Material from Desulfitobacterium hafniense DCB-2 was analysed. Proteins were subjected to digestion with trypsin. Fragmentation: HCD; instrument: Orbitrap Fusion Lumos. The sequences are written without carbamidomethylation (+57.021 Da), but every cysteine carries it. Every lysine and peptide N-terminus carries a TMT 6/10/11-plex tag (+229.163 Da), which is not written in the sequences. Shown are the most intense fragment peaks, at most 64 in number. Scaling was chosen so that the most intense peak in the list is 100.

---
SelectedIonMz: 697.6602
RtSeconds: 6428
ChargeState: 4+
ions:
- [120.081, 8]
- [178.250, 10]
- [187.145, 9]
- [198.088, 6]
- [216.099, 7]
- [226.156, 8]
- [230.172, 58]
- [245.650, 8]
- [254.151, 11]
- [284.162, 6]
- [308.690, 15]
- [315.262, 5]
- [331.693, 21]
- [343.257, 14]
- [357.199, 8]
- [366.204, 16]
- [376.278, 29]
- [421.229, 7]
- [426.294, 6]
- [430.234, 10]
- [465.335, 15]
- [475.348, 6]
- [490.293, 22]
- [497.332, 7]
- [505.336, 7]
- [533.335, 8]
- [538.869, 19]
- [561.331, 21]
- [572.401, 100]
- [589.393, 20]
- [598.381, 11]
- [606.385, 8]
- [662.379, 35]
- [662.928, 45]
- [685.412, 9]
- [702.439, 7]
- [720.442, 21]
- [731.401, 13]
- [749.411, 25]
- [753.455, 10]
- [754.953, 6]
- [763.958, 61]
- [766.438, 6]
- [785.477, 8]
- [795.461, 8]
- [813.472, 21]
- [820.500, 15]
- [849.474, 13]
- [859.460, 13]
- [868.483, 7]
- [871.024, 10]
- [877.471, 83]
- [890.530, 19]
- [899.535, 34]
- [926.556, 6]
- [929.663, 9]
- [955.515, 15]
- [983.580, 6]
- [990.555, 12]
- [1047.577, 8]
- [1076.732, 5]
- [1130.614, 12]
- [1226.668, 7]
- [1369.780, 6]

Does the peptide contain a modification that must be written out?
Modified: yes (oxidation on M2).

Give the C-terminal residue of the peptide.
Lysine [K].

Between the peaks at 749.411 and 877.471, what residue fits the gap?
They sit 128.060 apart, and that matches glutamine (Q) (residue mass 128.059).

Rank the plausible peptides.
1. LM(ox)ATSQIGTLSDFTFKPVK | almost certain

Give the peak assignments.
376.28	y(1)
475.35	y(2)
572.40	y(3)
929.66	y(4)
465.34	y(4)++
1076.73	y(5)
538.87	y(5)++
589.39	y(6)++
662.93	y(7)++
720.44	y(8)++
763.96	y(9)++
820.50	y(10)++
871.02	y(11)++
899.54	y(12)++
343.26	b(1)
490.29	b(2)
561.33	b(3)
662.38	b(4)
749.41	b(5)
877.47	b(6)
990.56	b(7)
1047.58	b(8)
754.95	y(9)-H2O++
890.53	y(12)-H2O++
426.29	b(2)-CH4SO
497.33	b(3)-CH4SO
598.38	b(4)-CH4SO
685.41	b(5)-CH4SO
731.40	b(5)-H2O
813.47	b(6)-CH4SO
859.46	b(6)-H2O
926.56	b(7)-CH4SO
983.58	b(8)-CH4SO
1130.61	b(9)-H2O
315.26	a(1)
533.34	a(3)
849.47	a(6)
198.09	int. SQ-H2O
216.10	int. SQ
430.23	int. TSQI
505.34	int. FK
606.39	int. TFK
753.46	int. FTFK
120.08	Imm-F
230.17	tag ion

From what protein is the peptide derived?
Putative cell wall binding repeat 2-containing protein (Dhaf_4483, B8FWI6), residues 495 to 513.